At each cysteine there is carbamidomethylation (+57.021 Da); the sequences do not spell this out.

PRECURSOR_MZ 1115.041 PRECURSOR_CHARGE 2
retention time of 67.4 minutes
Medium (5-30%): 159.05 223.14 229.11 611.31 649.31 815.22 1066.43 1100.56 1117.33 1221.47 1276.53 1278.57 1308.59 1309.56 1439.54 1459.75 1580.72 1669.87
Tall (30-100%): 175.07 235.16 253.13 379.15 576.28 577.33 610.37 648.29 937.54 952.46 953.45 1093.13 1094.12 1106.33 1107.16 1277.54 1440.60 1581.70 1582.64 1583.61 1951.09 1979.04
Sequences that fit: not identified

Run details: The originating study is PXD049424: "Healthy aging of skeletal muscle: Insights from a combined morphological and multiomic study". The sample analysed here came from Homo sapiens. Sample details: material: skeletal muscle biopsy; clinical group: healthy (no neuromuscular disorder); extract: whole tissue protein lysate, tryptic digest. The protein sample was treated with trypsin for digestion. Acquisition details: instrument Orbitrap Fusion Lumos, fragmentation HCD. Fragment tolerance: 0.5 m/z.